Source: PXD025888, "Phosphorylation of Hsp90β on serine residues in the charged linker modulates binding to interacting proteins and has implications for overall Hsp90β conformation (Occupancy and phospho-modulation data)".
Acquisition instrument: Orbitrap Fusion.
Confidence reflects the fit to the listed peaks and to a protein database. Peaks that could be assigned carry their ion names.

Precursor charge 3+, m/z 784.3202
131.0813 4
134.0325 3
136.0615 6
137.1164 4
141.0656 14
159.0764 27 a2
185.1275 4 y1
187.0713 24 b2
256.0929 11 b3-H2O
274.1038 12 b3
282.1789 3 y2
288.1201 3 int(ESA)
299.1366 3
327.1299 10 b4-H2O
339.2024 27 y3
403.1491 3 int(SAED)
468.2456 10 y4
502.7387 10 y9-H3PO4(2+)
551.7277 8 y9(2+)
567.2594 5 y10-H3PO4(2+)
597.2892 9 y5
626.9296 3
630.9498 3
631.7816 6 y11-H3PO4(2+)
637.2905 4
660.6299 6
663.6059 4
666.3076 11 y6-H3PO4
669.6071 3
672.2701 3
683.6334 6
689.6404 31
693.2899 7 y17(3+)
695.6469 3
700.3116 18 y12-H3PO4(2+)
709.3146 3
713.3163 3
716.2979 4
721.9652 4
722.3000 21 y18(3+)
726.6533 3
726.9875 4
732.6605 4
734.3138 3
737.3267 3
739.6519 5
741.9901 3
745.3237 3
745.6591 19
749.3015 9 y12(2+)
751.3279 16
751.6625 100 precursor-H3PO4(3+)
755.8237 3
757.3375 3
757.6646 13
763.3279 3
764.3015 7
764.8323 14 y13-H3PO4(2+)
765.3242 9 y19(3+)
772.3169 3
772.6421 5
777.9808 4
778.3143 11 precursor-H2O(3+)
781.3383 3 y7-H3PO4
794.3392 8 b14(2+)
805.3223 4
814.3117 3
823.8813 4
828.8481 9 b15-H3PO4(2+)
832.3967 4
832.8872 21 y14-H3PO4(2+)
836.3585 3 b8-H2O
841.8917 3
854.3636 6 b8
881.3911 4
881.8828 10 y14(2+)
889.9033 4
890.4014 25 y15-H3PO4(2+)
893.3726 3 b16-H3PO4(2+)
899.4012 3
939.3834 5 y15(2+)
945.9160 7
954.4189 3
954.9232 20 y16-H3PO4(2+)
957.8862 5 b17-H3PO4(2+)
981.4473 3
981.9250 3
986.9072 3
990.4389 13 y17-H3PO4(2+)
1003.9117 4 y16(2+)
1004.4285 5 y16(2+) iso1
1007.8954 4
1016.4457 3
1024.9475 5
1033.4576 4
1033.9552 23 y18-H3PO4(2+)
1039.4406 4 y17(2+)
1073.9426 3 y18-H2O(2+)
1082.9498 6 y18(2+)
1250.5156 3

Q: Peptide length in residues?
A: 20 amino acid residues.

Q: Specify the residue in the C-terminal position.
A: R, that is, arginine.

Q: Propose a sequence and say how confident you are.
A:
1. GESAEDK(+8)EHEEGR(+10)DS(ph)EEGPR(+10) | 0.99